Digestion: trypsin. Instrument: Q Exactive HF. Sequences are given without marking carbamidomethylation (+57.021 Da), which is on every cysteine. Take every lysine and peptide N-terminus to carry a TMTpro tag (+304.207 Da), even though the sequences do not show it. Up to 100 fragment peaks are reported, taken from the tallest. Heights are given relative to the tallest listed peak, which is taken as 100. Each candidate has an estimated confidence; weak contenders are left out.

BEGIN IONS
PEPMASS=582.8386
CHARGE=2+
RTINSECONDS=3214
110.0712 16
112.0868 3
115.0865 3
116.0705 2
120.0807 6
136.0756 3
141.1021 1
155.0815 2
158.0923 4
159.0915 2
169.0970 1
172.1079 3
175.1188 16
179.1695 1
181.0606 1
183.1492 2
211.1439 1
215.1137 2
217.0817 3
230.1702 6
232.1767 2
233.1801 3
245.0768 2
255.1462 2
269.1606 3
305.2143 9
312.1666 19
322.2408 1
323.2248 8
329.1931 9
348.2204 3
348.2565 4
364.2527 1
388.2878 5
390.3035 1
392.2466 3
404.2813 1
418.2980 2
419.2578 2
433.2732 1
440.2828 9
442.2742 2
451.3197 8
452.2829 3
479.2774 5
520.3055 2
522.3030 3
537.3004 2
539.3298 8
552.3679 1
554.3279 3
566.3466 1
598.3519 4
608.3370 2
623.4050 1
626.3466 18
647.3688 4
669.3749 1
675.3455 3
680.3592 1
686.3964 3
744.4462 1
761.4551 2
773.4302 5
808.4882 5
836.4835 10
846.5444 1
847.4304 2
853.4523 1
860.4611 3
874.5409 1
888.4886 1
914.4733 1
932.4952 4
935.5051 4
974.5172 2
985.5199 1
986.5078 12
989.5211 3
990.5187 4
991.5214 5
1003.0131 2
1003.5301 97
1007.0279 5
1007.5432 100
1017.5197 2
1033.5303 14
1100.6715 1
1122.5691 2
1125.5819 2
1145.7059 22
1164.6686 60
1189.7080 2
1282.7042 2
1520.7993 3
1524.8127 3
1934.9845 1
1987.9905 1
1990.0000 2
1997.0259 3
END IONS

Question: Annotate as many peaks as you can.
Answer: 175.1188 -> y1+ +R, 329.1931 -> y3+ +PG, 442.2742 -> y4+ +L, 539.3298 -> y5+ +P, 686.3964 -> y6+ +F, 773.4302 -> y7+ +S, 392.2466 -> b1+ +S, 479.2774 -> b2+ +S, 626.3466 -> b3+ +F, 836.4835 -> b5+ +PL, 158.0923 -> y1-NH3+, 215.1137 -> y2-NH3+, 312.1666 -> y3-NH3+, 522.3030 -> y5-NH3+, 669.3749 -> y6-NH3+, 608.3370 -> b3-H2O+, 364.2527 -> a1+, 598.3519 -> a3+, 808.4882 -> a5+, 1164.6686 -> precursor+, 112.0868 -> imm(R-NH3), 120.0807 -> imm(F), 305.2143 -> intact tag

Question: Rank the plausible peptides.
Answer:
- SSFPLPGR: 99%

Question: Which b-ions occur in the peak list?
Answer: b1, b2, b3 and b5.

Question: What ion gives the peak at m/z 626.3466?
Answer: m/z 626.3466: b3+, the first 3 residues (SSF), charge 1+.

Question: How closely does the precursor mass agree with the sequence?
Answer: The mass error is +0.3 ppm, as the calculated m/z is 582.8385.